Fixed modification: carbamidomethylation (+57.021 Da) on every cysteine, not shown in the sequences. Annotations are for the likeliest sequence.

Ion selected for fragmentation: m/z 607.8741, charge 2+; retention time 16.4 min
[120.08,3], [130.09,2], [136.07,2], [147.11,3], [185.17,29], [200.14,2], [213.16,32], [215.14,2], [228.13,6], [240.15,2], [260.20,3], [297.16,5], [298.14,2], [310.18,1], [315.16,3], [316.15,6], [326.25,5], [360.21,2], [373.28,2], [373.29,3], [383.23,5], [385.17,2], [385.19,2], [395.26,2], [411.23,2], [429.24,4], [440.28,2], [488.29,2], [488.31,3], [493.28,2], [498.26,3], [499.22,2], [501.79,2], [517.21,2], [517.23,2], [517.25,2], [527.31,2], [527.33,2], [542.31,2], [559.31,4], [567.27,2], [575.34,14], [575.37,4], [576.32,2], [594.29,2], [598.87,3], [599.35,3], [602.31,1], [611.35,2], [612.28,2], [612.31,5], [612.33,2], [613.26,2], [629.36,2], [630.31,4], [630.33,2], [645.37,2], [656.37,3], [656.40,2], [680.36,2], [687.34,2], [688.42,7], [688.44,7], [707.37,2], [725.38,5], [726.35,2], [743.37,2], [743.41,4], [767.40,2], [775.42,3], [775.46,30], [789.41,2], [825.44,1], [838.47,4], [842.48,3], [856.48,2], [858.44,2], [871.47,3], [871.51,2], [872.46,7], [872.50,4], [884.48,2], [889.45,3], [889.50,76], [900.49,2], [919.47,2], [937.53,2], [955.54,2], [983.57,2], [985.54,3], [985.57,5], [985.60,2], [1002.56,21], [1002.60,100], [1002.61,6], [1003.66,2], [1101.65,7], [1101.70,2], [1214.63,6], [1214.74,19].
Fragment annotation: 147.11: y1 +K | 260.20: y2 +I | 373.28: y3 +L | 488.31: y4 +D | 575.34: y5 +S | 688.42: y6 +I | 775.46: y7 +S | 889.50: y8 +N | 1002.60: y9 +I | 501.79: y9(2+) | 1101.65: y10 +V | 213.16: b2 +IV | 326.25: b3 +I | 440.28: b4 +N | 527.33: b5 +S | 842.48: b8 +ISD | 955.54: b9 +L | 130.09: y1-NH3 | 872.46: y8-NH3 | 985.57: y9-NH3 | 493.28: y9-NH3(2+) | 825.44: b8-NH3 | 937.53: b9-H2O | 185.17: a2 | 598.87: p-H2O(2+) | 599.35: p-NH3(2+) | 1214.74: p | 429.24: internal ISDL
Likeliest peptide: IVINSISDLIK
Confidence: 99%
Other candidates: -
Formula: C55H99N13O17
Calculated monoisotopic mass: 1213.7282 Da
Precursor error: +4.5 ppm
Explained intensity: 64%
Neutral mass: 1213.734 Da
Order not fixed by the main ion series: none

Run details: The sample derives from Strongyloides stercoralis. The sample: material: infective third-stage larvae (iL3); time: 3 days agar plate culture; extract: RapiGest SF in TEAB lysate, tryptic digest. For digestion, trypsin was used. Data were collected on TripleTOF 5600.